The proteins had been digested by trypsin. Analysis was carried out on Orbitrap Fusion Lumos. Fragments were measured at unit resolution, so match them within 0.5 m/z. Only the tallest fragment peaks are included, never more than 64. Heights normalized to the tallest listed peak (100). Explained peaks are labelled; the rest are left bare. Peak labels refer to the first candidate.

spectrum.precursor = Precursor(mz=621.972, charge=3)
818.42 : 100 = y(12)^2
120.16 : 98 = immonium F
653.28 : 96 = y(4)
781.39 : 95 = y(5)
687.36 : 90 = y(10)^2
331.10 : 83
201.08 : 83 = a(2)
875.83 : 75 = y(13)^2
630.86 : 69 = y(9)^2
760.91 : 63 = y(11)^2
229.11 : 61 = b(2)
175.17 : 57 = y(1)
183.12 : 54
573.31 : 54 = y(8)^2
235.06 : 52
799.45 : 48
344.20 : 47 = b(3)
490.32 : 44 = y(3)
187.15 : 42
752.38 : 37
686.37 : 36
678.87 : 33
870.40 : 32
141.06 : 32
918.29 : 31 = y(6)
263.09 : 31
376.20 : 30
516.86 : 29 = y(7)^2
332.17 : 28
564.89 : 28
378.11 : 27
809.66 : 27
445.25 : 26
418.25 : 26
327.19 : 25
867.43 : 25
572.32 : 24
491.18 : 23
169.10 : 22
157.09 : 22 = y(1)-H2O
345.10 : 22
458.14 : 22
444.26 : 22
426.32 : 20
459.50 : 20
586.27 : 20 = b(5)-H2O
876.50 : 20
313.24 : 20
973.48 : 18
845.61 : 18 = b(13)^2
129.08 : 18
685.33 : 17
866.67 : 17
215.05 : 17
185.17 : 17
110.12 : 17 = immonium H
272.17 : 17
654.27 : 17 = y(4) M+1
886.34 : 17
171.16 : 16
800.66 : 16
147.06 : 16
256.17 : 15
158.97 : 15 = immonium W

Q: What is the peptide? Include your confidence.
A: LDDFLDLNHKYWER (prob. 99%)

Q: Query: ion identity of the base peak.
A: The peak at m/z 818.42 is the ion y(12)^2, which here means the last 12 residues (DFLDLNHKYWER), charge 2+.